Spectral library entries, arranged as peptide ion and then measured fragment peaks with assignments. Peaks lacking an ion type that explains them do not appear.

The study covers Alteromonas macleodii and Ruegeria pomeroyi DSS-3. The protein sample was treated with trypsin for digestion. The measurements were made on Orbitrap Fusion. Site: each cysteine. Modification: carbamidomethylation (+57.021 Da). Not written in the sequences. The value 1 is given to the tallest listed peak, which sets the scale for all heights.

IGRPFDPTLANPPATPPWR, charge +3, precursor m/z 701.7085
169.097: 0.10 internal PA
171.113: 0.14 b(2)
175.119: 0.37 y(1)
199.107: 0.10 internal PT
278.153: 0.13 y(4)^2
327.213: 0.12 b(3)
412.725: 0.21 y(7)^2
433.728: 0.18 b(8)-18^2
442.735: 0.14 b(8)^2
461.250: 0.90 y(8)^2
490.272: 0.15 b(9)-18^2
538.278: 0.14 y(4)-17
555.303: 0.44 y(4)
656.354: 0.13 y(5)
686.361: 0.72 b(6)
727.385: 0.18 y(6)
824.440: 1.00 y(7)
866.452: 0.26 b(8)-18
867.443: 0.14 b(8)-17
884.460: 0.34 b(8)
921.493: 0.96 y(8)
997.552: 0.11 b(9)
1035.532: 0.20 y(9)
1068.580: 0.20 b(10)
1154.630: 0.14 a(11)
1182.625: 0.44 b(11)
Confidence: 99%

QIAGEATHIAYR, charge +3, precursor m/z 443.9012
157.134: 0.09 internal IA-28
159.076: 0.12 internal GE-28
173.092: 0.08 internal AT
175.119: 0.62 y(1)
185.128: 0.09 internal IA
187.071: 0.29 internal GE
201.086: 0.10 internal EA
214.154: 0.43 a(2)
223.155: 0.15 internal HI-28
224.139: 0.20 b(2)-18
225.122: 0.09 b(2)-17
239.114: 0.11 internal TH
251.150: 0.11 internal HI
258.108: 0.25 internal AGE
296.158: 0.09 b(3)-17
321.156: 0.11 y(2)-17
330.184: 0.55 y(5)^2
338.181: 0.21 y(2)
380.708: 0.18 y(6)^2
392.194: 0.22 y(3)-17
407.222: 0.08 y(7)-18^2
409.218: 0.84 y(3)
416.225: 0.25 y(7)^2
437.897: 0.25 precursor-18^3
471.743: 0.12 y(8)-18^2
481.241: 0.21 b(5)-18
500.257: 0.07 y(9)-18^2
509.259: 0.39 y(9)^2
522.303: 1.00 y(4)
535.772: 0.08 y(10)-18^2
544.777: 0.34 y(10)^2
552.277: 0.14 b(6)-18
653.322: 0.11 b(7)-18
659.360: 0.52 y(5)
760.408: 0.32 y(6)
831.445: 0.22 y(7)
Confidence: 99%

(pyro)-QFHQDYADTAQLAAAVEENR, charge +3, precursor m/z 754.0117
157.133: 0.29 internal LA-28
171.112: 0.16 internal AV
175.119: 0.49 y(1)
185.128: 0.39 internal LA
187.071: 0.12 internal AD
199.071: 0.18 internal DT-18
200.102: 0.20 internal AQ
217.081: 0.13 internal DT
244.092: 0.11 internal QD
256.165: 0.17 internal LAA
289.161: 0.27 y(2)
396.164: 0.18 b(3)
418.204: 0.19 y(3)
524.227: 0.15 b(4)
536.212: 0.25 b(9)-18^2
545.211: 0.25 b(9)^2
547.245: 0.38 y(4)
571.729: 0.27 b(10)-18^2
639.253: 0.27 b(5)
646.315: 0.58 y(5)
701.307: 0.16 b(12)^2
717.350: 0.65 y(6)
788.387: 1.00 y(7)
802.311: 0.34 b(6)
859.425: 0.89 y(8)
873.341: 0.28 b(7)
972.506: 0.32 y(9)
988.375: 0.39 b(8)
1089.422: 0.14 b(9)
1090.427: 0.15 b(9)+i
1100.573: 0.11 y(10)
1142.450: 0.14 b(10)-18
1160.460: 0.19 b(10)
1288.519: 0.54 b(11)
Confidence: 99%